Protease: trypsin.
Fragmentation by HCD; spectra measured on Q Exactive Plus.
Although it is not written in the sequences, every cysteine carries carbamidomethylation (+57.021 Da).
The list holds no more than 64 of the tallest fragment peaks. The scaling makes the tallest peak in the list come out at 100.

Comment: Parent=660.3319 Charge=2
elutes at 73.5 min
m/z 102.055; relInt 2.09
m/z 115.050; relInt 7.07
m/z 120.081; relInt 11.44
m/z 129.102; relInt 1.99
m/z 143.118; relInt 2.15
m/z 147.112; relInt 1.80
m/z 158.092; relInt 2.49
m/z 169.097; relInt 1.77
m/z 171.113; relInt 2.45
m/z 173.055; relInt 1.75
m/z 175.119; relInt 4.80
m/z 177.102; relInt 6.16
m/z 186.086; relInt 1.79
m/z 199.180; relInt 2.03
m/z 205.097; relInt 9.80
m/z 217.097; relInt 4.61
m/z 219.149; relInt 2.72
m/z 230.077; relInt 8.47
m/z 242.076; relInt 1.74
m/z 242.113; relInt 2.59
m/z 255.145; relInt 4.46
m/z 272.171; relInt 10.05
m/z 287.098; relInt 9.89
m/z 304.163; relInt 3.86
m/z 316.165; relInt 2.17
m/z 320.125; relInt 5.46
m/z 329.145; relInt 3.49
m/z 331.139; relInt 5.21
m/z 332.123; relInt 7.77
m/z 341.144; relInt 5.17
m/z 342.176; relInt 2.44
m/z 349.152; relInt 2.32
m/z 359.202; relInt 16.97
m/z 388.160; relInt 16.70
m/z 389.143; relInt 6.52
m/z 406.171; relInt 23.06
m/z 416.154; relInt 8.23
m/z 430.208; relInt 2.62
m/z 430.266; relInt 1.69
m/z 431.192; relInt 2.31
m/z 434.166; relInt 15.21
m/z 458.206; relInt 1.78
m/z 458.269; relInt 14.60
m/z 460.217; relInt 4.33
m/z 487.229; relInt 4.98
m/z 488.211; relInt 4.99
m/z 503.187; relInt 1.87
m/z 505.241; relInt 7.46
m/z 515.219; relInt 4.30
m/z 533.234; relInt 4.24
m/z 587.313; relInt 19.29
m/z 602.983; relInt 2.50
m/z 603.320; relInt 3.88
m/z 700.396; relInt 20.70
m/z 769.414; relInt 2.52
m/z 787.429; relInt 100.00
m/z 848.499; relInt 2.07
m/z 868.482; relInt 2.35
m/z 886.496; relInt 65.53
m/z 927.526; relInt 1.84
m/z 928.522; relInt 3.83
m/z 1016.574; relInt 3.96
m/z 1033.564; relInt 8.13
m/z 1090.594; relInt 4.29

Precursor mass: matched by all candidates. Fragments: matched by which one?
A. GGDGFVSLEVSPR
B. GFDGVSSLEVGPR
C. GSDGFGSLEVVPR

The answer is GGDGFVSLEVSPR, option A. Count the b and y ions that match: 15 for A, 4 for B and 2 for C.

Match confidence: 99%
Fragment assignments: y7+ 787.43, y8+ 886.50, a5+ 406.17, y6+ 700.40, y5+ 587.31, y3+ 359.20, b5+ 434.17, y4+ 458.27, imm. F 120.08, y2+ 272.17, b4+ 287.10, int GF 205.10, b3+ 230.08, b5-H2O+ 416.15, y9+ 1033.56, a6+ 505.24, b2+ 115.05, int GF-CO 177.10, int DGF 320.13, y1+ 175.12, y2-NH3+ 255.15, b6-H2O+ 515.22, y10+ 1090.59, b6+ 533.23, int GFV 304.16, y7-H2O+ 769.41, y1-NH3+ 158.09, y3-NH3+ 342.18, y8-H2O+ 868.48, imm. E 102.06, int GD 173.06